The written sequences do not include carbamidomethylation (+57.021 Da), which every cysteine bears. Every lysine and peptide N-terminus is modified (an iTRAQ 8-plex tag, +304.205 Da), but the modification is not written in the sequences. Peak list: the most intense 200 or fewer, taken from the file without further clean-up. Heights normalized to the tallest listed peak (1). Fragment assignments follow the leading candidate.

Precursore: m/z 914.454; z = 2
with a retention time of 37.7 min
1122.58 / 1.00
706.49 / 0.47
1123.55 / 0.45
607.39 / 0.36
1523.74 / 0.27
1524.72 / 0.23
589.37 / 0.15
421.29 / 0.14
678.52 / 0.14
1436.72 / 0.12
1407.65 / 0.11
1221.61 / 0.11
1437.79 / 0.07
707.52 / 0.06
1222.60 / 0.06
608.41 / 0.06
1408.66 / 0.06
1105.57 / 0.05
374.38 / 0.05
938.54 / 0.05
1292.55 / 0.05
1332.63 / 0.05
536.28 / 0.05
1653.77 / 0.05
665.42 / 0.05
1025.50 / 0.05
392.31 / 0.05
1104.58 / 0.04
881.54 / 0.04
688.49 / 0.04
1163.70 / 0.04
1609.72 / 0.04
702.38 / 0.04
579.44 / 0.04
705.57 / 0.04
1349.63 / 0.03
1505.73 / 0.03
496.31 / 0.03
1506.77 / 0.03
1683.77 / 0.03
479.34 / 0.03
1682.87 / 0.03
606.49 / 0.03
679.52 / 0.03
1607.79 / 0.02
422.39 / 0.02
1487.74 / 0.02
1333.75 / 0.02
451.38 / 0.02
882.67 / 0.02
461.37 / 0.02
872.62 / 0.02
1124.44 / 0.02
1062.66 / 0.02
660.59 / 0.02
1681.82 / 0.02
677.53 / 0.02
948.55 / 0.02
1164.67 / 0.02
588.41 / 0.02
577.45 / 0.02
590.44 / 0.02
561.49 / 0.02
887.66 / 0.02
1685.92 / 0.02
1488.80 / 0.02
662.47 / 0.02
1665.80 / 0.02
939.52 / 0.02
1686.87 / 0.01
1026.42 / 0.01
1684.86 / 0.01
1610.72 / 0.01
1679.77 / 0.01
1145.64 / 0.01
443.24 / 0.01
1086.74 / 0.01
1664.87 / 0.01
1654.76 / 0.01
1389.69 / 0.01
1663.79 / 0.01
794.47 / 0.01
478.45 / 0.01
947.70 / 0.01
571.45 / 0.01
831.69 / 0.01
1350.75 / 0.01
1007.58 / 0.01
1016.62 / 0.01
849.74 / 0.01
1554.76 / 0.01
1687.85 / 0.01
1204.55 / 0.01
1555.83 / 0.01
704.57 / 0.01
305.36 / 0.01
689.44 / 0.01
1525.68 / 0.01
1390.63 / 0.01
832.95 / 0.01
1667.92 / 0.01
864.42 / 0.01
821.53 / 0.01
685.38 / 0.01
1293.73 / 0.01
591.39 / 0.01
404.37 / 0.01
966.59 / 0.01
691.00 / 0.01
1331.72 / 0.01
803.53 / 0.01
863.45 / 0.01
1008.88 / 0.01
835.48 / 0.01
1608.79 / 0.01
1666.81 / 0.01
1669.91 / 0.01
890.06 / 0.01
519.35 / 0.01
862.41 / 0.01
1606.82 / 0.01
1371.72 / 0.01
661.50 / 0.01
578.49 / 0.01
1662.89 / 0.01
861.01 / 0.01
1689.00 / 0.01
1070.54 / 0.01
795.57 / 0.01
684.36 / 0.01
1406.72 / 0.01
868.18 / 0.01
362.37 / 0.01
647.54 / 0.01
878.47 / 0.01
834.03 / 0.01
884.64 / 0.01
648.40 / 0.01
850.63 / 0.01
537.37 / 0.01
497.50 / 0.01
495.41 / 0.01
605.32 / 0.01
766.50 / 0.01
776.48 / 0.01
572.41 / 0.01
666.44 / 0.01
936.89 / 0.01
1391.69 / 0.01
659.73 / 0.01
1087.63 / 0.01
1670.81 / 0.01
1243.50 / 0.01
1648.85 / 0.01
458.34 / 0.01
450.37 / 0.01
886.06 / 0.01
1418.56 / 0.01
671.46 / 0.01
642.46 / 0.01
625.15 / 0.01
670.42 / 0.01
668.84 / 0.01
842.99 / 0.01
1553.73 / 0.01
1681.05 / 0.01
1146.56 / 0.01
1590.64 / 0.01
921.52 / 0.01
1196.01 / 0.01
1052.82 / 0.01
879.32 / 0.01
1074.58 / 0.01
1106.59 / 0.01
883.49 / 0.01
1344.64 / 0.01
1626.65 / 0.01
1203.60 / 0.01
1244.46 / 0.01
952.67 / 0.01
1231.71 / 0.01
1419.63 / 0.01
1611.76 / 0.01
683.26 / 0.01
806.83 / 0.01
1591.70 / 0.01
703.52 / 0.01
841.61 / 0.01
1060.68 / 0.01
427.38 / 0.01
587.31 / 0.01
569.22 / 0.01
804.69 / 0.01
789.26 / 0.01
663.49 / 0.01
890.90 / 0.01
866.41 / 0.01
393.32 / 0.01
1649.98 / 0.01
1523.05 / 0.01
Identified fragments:
y3 421.29
y4 536.28
y5 665.42
y7 881.54
y8 938.54
y9 1025.50
y10 1122.58
y11 1221.61
y12 1349.63
y13 1436.72
b1 392.31
b2 479.34
b3 607.39
b4 706.49
b9 1163.70
b10 1292.55
b11 1407.65
b13 1653.77
y10-H2O 1104.58
y10-NH3 1105.57
y12-NH3 1332.63
b2-H2O 461.37
b3-H2O 589.37
b4-H2O 688.49
b6-H2O 872.62
a2 451.38
a3 579.44
a4 678.52
b1 M+1 393.32
y3 M+1 422.39
y4 M+1 537.37
b3-H2O M+1 590.44
b3 M+1 608.41
y5 M+1 666.44
b4 M+1 707.52
y7 M+1 882.67
y8 M+1 939.52
y9 M+1 1026.42
y10-NH3 M+1 1106.59
y10 M+1 1123.55
b9 M+1 1164.67
y11 M+1 1222.60
b10 M+1 1293.73
y12-NH3 M+1 1333.75
y12 M+1 1350.75
b11 M+1 1408.66
y13 M+1 1437.79
b13 M+1 1654.76
Proposed peptides: {"SSQVPSGSEEDFVR": 0.99}
Calculated mass: 1826.8953 Da; From protein: Interleukin-6 receptor subunit beta (Il6st, P40190); Location: 833-846; Precursor neutral mass: 1826.893 Da

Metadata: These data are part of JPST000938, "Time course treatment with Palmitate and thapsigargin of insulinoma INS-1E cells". Biological source: Rattus rattus. Experimental condition: material: INS-1E insulinoma cells; strain: INS-1E. Digestion of the proteins employed trypsin. Acquisition: CID on LTQ Orbitrap Velos. Fragment masses are of low resolution, good to about 0.5 m/z.